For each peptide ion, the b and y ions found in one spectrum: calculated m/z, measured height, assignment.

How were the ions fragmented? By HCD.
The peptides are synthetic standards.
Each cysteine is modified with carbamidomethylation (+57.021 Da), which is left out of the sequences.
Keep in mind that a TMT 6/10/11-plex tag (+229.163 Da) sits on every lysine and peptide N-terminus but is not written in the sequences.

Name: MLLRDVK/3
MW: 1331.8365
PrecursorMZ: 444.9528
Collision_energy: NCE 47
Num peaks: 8
361.211 100 b1
372.244 6 b4^2
376.276 57 y1
429.757 13 b5^2
474.295 74 b2
486.824 2 y6^2
587.379 16 b3
590.371 16 y3

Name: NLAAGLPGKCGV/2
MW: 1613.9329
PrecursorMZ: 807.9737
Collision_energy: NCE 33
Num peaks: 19
335.138 1 y3
344.213 47 b1
423.739 5 y6^2
457.297 44 b2
528.334 47 b3
599.371 31 b4
640.908 20 b9^2
656.393 41 b5
692.396 5 y4
720.924 11 b10^2
749.418 12 y5
769.477 63 b6
846.471 100 y6
923.551 1 b8
959.555 5 y7
1016.576 17 y8
1087.613 16 y9
1158.650 14 y10
1271.734 5 y11

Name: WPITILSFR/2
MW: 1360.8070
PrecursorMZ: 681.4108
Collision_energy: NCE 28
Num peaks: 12
175.119 11 y1
416.250 96 b1
473.790 2 y8^2
522.303 3 y4
626.386 3 b3
727.434 6 b4
736.435 5 y6
840.518 9 b5
946.572 100 y8
953.602 8 b6
1040.634 3 b7
1187.703 3 b8

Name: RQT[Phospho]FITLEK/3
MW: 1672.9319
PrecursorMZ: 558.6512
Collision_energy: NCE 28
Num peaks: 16
257.669 3 b2^2
309.705 2 y3^2
348.176 34 b3^2
360.229 2 y4^2
376.276 31 y1
421.710 10 b4^2
478.252 89 b5^2
490.305 3 y6^2
505.318 41 y2
528.776 13 b6^2
585.318 7 b7^2
618.402 39 y3
649.839 8 b8^2
719.450 100 y4
832.534 21 y5
979.603 22 y6

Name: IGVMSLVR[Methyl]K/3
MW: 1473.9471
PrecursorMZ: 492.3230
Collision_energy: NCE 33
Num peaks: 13
343.254 36 b1
376.276 100 y1
400.276 12 b2
488.812 11 y6^2
499.344 51 b3
538.347 8 y7^2
550.347 18 b8^2
566.857 72 y8^2
630.385 27 b4
717.417 48 b5
830.501 43 b6
929.569 15 b7
976.617 7 y6

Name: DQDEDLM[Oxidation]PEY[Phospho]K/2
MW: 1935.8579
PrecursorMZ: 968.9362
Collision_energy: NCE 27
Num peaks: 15
345.197 43 b1
376.276 22 y1
473.256 10 b2
588.283 55 b3
619.305 24 y2
717.325 14 b4
832.352 77 b5
845.401 100 y4
945.436 38 b6
992.436 20 y5
1092.472 63 b7
1105.520 32 y6
1220.547 7 y7
1318.567 6 b9
1349.590 9 y8

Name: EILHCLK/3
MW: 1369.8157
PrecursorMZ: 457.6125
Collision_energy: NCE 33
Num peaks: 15
325.199 7 y3^2
359.213 12 b1
361.724 36 b4^2
376.276 53 y1
393.728 23 y4^2
441.739 19 b5^2
450.270 1 y5^2
472.297 42 b2
489.360 55 y2
498.281 3 b6^2
506.812 1 y6^2
585.381 100 b3
649.390 71 y3
722.440 16 b4
786.449 5 y4

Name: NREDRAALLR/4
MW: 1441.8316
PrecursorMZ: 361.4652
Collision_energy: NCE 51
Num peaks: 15
175.119 100 y1
236.666 7 y4^2
250.661 12 b2^2
272.184 4 y5^2
288.203 27 y2
300.833 3 b5^3
315.182 8 b3^2
344.213 18 b1
350.235 3 y6^2
372.696 29 b4^2
401.287 12 y3
472.324 9 y4
543.361 9 y5
629.357 3 b3
744.384 4 b4

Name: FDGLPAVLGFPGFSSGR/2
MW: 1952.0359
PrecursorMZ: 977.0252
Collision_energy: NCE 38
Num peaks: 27
175.119 14 y1
232.140 5 y2
319.172 7 y3
377.239 27 b1
406.204 8 y4
492.266 97 b2
549.287 100 b3
553.273 4 y5
610.294 4 y6
662.371 87 b4
707.347 35 y7
759.424 7 b5
830.461 29 b6
854.416 7 y8
911.437 21 y9
929.529 19 b7
1024.521 20 y10
1042.613 7 b8
1099.635 10 b9
1123.589 8 y11
1194.627 7 y12
1246.703 7 b10
1291.679 82 y13
1404.763 3 y14
1461.785 33 y15
1576.812 5 y16
1778.932 1 b16